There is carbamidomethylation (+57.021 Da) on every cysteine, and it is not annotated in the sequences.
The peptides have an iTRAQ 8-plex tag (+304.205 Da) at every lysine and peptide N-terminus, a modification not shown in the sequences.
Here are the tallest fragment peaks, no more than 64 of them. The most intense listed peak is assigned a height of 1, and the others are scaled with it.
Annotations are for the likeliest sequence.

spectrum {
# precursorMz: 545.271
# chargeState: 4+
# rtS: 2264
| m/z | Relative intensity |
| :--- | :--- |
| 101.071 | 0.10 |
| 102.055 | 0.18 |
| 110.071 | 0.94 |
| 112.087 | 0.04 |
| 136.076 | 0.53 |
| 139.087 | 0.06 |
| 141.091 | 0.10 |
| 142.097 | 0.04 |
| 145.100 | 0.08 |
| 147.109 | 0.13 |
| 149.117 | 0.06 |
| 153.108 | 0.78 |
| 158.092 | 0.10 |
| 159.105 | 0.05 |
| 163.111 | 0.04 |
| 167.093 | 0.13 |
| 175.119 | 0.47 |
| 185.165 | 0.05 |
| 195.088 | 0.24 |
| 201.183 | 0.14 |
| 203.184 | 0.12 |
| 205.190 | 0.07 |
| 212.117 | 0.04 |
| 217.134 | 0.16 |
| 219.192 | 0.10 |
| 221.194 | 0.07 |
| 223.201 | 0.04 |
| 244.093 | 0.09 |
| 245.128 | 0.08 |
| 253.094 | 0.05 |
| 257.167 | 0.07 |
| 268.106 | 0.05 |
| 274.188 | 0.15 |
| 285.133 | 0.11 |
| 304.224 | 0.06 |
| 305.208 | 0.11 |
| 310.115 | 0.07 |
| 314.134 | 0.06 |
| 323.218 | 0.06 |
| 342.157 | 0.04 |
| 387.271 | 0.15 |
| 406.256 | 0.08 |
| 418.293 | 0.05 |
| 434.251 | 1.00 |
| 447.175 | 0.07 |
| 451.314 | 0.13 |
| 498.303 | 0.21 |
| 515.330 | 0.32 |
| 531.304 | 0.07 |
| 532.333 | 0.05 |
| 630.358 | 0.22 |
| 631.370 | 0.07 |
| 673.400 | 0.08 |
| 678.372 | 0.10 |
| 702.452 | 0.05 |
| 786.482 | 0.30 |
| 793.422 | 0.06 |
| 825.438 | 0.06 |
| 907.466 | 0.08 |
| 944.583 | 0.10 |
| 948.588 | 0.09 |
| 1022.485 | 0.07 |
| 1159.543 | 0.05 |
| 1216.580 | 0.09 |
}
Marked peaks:
- y1 +R, 175.12
- y2 +V, 274.19
- y3 +L, 387.27
- y4 +Q, 515.33
- y5 +D, 630.36
- y6 +Y, 793.42
- y7 +N, 907.47
- y8 +D, 1022.49
- y9 +H, 1159.54
- y10 +G, 1216.58
- b1 +E, 434.25
- b2 +P, 531.30
- b3 +F, 678.37
- b4 +F, 825.44
- y1-NH3, 158.09
- y4-NH3, 498.30
- a1, 406.26
- internal-HG-CO, 167.09
- internal-HG, 195.09
- internal-PF-CO, 217.13
- internal-DQ, 244.09
- internal-PF, 245.13
- internal-HD, 253.09
- internal-FH, 285.13
- internal-GHD, 310.12
- internal-FHG, 342.16
- internal-HGHD, 447.18
- immonium Q, 101.07
- immonium E, 102.06
- immonium H, 110.07
- immonium R-NH3, 112.09
- immonium Y, 136.08
Candidate peptides:
  EPFFHGHDNYDQLVR	99%
Chemical formula: C92[13C]7H140N27[15N]O28
Theoretical neutral mass: 2177.0597 Da
Explained intensity: 65%
Bonds covered: 14 of 14
Source protein: Casein kinase II subunit alpha (CSNK2A1, A0A8C2NMK7)
Protein's organism: Capra hircus

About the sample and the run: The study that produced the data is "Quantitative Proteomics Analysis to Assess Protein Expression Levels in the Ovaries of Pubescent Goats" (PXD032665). The sample is from Capra hircus. Enzyme: trypsin. The spectra were recorded on Q Exactive HF.